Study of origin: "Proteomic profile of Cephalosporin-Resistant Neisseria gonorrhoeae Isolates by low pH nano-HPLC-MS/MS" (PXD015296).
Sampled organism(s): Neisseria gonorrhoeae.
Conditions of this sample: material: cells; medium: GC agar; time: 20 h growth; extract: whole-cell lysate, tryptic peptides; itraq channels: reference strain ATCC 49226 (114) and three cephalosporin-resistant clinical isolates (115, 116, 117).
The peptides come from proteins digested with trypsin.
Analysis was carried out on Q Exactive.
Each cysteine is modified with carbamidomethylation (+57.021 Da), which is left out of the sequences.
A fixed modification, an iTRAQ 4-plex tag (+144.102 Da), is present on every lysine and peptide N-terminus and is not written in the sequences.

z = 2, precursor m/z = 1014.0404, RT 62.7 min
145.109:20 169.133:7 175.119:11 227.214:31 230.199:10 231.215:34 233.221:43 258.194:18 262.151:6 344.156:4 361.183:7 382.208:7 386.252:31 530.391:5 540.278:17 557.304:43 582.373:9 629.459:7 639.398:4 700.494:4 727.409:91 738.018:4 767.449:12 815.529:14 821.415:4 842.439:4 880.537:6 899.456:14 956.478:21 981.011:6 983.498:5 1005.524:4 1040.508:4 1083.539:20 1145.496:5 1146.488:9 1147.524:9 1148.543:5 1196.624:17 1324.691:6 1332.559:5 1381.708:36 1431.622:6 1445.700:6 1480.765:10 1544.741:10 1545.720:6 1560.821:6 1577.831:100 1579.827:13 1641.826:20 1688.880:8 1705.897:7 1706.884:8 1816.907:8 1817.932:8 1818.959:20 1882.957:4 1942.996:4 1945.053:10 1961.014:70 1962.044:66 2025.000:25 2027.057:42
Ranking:
1. IQPVGQLTM(+15.99)GDGIPVGER - 0.99
PTMs: oxidation on M9
Monoisotopic mass: 2026.0639 Da
Precursor error: +1.2 ppm
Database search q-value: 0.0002
Neutral mass: 2026.066 Da
Annotation:
175.119  y1
361.183  y3
557.304  y5
727.409  y7
842.439  y8
899.456  y9
1445.700  y14
1641.826  y16
821.415  y16²⁺
258.194  b1
386.252  b2
582.373  b4
639.398  b5
767.449  b6
880.537  b7
344.156  y3-NH3
540.278  y5-NH3
1083.539  y11-CH4SO
1196.624  y12-CH4SO
1324.691  y13-CH4SO
1381.708  y14-CH4SO
1480.765  y15-CH4SO
1577.831  y16-CH4SO
1705.897  b16-H2O
1706.884  b16-NH3
230.199  a1
1005.524  prec-NH3²⁺
2027.057  prec
382.208  internal QPVG
145.109  cleaved tag